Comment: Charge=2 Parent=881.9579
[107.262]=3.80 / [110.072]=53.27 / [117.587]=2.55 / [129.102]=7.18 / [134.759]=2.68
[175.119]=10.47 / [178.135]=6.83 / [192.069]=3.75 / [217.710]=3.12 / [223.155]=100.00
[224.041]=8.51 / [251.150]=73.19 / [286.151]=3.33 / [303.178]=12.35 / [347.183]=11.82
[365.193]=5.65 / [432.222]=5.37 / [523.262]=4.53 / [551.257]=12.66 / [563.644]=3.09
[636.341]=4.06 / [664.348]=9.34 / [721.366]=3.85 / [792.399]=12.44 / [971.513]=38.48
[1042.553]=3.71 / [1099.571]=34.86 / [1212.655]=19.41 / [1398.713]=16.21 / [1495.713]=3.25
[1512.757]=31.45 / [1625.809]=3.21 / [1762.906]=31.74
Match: HINGELGAPLTVEEQR
ID confidence: 99%
PTMs: none; Formula: C75H123N23O26; Error: +0.2 ppm; Intensity explained: 90%; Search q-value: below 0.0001; Taxon: Bacillus subtilis; Neutral mass: 1761.901 Da; Order not shown by the fragments: H1-I2, G4-E5, P9-E13
What each peak is: 110.07 (imm H), 175.12 (y(1)), 223.16 (a(2)), 251.15 (b(2)), 286.15 (y(2)-NH3), 303.18 (y(2)), 347.18 (b(3)-H2O), 365.19 (b(3)), 432.22 (y(3)), 523.26 (a(5)), 551.26 (b(5)), 664.35 (b(6)), 721.37 (b(7)), 792.40 (b(8)), 971.51 (y(8)), 1042.55 (y(9)), 1099.57 (y(10)), 1212.66 (y(11)), 1398.71 (y(13)), 1512.76 (y(14)), 1762.91 (prec)

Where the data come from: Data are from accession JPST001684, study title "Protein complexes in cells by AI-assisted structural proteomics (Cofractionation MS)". The biological material was derived from Bacillus subtilis subsp. subtilis str. 168. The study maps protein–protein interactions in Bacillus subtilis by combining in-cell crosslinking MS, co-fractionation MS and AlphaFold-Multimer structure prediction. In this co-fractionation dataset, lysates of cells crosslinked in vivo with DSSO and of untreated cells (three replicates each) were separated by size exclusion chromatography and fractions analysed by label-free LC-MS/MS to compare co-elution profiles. Sample conditions: strain: 168. The protein sample was treated with trypsin for digestion. The instrument in this experiment was Q Exactive.